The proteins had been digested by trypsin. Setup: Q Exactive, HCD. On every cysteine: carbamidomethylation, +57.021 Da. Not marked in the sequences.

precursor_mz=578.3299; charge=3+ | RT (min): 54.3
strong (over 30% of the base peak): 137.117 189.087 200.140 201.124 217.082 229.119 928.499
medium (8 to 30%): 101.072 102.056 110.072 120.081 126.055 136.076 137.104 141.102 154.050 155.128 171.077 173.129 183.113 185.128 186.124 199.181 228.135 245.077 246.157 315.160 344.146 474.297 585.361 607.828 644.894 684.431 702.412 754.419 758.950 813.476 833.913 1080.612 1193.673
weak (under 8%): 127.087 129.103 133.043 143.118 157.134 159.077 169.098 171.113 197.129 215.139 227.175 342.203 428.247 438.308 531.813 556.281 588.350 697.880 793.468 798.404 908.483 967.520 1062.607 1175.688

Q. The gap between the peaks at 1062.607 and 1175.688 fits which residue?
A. It works out to 113.081, which fits leucine or isoleucine (L/I) (residue mass 113.084).

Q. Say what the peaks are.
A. {"a2": 189.087, "y1-H2O": 137.117, "b2": 217.082, "y12²⁺": 758.950, "y1": 155.128, "Imm-F": 120.081, "y11²⁺": 702.412, "y10²⁺": 644.894, "Imm-E": 102.056, "y7²⁺": 474.297, "y9²⁺": 588.350, "internal-IDL": 342.203, "y8": 1062.607, "y3": 438.308, "y9": 1175.688, "y8²⁺": 531.813}

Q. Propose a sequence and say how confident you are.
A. SEIDLLDIR[Label:13C(6)15N(4)]TEFK[Label:13C(6)15N(2)]K[Label:13C(6)15N(2)] [confident, 99%]

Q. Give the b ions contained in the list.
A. b2.